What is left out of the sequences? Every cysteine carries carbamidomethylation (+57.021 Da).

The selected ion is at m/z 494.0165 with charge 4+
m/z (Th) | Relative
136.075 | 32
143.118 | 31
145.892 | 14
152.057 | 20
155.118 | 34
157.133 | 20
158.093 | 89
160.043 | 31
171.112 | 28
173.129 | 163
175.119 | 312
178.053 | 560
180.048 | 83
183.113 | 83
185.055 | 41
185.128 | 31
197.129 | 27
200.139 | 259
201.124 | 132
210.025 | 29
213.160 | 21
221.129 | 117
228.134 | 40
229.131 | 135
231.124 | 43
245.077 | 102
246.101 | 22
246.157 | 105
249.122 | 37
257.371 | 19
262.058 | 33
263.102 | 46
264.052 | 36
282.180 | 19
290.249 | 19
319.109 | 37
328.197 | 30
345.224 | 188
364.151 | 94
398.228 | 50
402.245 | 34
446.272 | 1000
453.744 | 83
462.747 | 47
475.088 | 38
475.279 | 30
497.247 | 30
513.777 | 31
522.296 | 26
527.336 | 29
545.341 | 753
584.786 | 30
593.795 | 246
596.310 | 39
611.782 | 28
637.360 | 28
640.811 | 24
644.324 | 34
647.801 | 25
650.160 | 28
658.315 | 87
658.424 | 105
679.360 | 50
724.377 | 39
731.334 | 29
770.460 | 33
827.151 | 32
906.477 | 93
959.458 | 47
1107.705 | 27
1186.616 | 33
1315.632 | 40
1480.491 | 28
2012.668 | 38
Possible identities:
#1 NIKHSGSVTFDEIVTVAR: near certain, 99%
Precursor error: -0.5 ppm; Bond coverage: 10 of 17; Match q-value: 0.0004
What each peak is: 143.118 [internal VA-CO] | 158.093 [y1-NH3] | 171.112 [internal VA] | 173.129 [internal VT-CO] | 175.119 [y1] | 183.113 [internal VT-H2O] | 200.139 [a2] | 201.124 [internal VT] | 213.160 [internal IV] | 221.129 [internal TF-CO] | 228.134 [b2] | 229.131 [y2-NH3] | 245.077 [internal DE] | 246.157 [y2] | 249.122 [internal TF] | 263.102 [internal FD] | 328.197 [y3-NH3] | 345.224 [y3] | 364.151 [internal TFD] | 446.272 [y4] | 453.744 [b9-H2O 2+] | 462.747 [b9 2+] | 475.279 [b4-H2O] | 545.341 [y5] | 584.786 [b11-H2O 2+] | 593.795 [b11 2+] | 658.315 [b12 2+] | 658.424 [y6] | 724.377 [b7] | 906.477 [b9-H2O] | 1315.632 [b12]

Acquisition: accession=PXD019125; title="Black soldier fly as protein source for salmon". This sample is of Salmo salar origin. Skin mucus soluble protein (20 µg in PBS, pH 8 with ammonium bicarbonate) digested with trypsin overnight; nanoLC (Ultimate 3000) coupled to Q Exactive LC-MS/MS; MaxQuant label-free (MaxLFQ) quantification against salmon proteome. Experimental condition: material: skin mucus; time: 7 weeks of feeding. Protease for the digest: trypsin. Instrument: Q Exactive, HCD.